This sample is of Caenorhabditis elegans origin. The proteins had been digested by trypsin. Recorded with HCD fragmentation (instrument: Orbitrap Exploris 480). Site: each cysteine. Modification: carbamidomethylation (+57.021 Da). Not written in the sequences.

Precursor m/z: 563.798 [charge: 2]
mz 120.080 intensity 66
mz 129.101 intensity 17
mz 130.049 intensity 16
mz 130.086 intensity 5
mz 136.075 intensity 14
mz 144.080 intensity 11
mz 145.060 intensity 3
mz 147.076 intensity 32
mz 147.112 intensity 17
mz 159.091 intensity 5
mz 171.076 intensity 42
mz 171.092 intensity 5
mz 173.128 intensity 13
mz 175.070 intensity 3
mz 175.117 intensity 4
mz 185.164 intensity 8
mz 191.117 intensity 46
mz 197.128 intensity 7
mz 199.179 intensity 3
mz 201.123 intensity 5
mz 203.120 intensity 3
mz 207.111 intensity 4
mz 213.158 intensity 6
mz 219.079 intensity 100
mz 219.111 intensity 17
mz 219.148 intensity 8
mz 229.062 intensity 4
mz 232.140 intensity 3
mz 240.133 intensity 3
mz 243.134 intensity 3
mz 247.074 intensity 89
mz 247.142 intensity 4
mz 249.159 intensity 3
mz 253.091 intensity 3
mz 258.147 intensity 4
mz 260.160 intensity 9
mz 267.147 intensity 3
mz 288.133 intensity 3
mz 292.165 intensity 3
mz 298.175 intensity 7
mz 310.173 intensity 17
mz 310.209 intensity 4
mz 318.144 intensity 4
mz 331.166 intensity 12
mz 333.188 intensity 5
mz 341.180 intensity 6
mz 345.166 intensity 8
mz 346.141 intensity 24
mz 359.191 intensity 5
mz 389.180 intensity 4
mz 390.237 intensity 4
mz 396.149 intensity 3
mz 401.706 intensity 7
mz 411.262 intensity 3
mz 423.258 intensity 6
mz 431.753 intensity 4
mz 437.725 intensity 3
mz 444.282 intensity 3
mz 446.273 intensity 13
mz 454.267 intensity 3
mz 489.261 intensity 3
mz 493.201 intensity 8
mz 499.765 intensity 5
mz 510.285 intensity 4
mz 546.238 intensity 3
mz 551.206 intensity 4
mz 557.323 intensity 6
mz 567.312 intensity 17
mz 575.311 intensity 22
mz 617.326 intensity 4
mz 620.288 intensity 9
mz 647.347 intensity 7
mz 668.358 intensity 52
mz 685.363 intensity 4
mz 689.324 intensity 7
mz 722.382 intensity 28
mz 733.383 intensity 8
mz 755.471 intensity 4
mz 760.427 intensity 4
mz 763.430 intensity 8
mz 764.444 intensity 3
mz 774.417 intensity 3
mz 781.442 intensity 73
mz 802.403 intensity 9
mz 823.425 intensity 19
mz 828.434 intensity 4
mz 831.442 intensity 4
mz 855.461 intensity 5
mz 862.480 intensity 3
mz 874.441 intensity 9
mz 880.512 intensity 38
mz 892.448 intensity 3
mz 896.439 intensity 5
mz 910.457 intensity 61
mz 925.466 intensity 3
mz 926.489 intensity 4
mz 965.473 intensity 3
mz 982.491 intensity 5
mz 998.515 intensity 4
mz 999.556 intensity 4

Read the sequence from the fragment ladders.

For precursor m/z 563.798 and charge 2+: neutral mass 1125.581 Da.

y ions, from the C-terminus, starting at water plus a proton (19.018):
y1 147.112: +128.094 = K
y2 310.173: +163.061 = Y
y3 423.258: +113.085 = L/I
y4 510.285: +87.027 = S
y5 567.312: +57.027 = G
y6 668.358: +101.046 = T
y7 781.442: +113.084 = L/I
y8 880.512: +99.070 = V
Whole peptide (MH+) minus the last y ion: 246.08 = perhaps D + M (order unknown)

Start at 1.007 (a proton) and follow the b series from the N-terminus:
b2 247.074: +246.067 = perhaps D + M (order unknown)
b3 346.141: +99.067 = V

That gives <246.067>VLTGSLYK; these steps do not settle the rest. Mass does not tell L from I, so L stands for either.

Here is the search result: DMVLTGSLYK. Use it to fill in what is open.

246.067 Da is DM, whose residues add up to 246.067.
The peptide's calculated mass is 1125.574 Da.

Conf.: very likely, 90%
Annotation:
129.101,y1-H2O
130.086,y1-NH3
136.075,immonium Y
147.112,y1
219.079,a2
229.062,b2-H2O
247.074,b2
292.165,y2-H2O
310.173,y2
318.144,a3
346.141,b3
359.191,internal LTGS
423.258,y3
431.753,y8-H2O^2
510.285,y4
567.312,y5
668.358,y6
763.430,y7-H2O
781.442,y7
880.512,y8